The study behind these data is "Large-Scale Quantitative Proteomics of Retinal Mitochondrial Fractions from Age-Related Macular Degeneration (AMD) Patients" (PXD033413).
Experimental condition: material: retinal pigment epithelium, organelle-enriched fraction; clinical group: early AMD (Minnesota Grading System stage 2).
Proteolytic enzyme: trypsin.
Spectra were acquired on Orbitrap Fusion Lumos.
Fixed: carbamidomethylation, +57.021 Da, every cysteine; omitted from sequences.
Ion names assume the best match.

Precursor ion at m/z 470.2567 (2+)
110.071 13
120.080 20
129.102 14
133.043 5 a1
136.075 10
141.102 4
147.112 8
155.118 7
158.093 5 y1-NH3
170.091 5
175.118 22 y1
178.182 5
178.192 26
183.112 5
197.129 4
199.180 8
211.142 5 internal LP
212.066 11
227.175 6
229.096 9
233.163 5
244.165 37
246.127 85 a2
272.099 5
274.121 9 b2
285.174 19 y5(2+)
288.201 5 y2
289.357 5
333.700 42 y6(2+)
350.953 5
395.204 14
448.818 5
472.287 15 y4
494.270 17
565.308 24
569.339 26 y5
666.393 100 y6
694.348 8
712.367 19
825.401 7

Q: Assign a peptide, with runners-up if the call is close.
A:
1) CLPPPSIR | very high, 99%

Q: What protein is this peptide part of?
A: Serine palmitoyltransferase 1 (SPTLC1, O15269), residues 438 to 445.

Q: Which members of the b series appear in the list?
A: b2.

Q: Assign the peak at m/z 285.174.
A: m/z: 285.174 | Ion: y5(2+) | Description: the last 5 residues (PPSIR), charge 2+

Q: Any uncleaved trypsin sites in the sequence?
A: The peptide contains none.